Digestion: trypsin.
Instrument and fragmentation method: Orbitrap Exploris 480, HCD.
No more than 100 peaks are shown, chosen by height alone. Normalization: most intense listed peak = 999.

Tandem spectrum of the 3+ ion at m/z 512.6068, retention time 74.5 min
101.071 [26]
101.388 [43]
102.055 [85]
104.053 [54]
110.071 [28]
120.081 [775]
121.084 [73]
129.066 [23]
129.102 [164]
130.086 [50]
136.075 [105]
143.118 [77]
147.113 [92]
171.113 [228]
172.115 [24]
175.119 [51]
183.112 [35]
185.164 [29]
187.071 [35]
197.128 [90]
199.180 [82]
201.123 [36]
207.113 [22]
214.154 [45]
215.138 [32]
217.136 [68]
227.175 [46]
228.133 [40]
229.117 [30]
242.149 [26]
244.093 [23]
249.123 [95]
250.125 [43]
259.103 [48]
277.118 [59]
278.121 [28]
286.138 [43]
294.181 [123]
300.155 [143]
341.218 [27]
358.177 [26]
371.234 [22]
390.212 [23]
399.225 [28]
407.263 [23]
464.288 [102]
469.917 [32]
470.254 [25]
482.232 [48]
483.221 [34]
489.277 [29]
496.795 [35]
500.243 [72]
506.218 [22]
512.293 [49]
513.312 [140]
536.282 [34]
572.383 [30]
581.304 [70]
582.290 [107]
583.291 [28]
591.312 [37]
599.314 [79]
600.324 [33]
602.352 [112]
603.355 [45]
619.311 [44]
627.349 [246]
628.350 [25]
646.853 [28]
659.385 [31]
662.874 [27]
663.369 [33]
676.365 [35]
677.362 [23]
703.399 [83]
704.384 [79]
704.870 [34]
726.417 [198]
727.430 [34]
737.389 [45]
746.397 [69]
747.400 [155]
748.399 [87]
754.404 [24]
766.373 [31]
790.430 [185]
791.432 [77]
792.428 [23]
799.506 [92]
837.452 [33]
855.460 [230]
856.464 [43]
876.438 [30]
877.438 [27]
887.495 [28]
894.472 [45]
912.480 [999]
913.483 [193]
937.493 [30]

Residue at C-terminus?
That is lysine (K).

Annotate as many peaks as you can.
F immonium 120.081; y8 790.430; y1-H2O 129.102; y6 602.352; b6-NH3 582.290; y1 147.113; y7 703.399; b6 599.314; y14 2+ 704.384; y8 13C 791.432; F immonium 13C 121.084; b5 500.243; b6-H2O 581.304; y1-NH3 130.086; b5-H2O 482.232; internal SGN 259.103; y6 13C 603.355; a2 214.154; b5-NH3 483.221; y14 3+ 469.917; y9 937.493; b6-NH3 13C 583.291; b2 242.149; a1 101.071; y14 3+ 13C 470.254; internal GAD 244.093; y8 13C2 792.428

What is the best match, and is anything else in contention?
QISGNVFSTGADLVK (prob. 0.99)
Probably mixed in: IGEVYGIFK, 2+, precursor 513.29. Ions: b2 171.113; y2 294.181; b3 300.155; b4 399.225; y3 407.263; y4 464.288; b6 619.311; y5 627.349; y6 726.417; y7 855.460; y8 912.480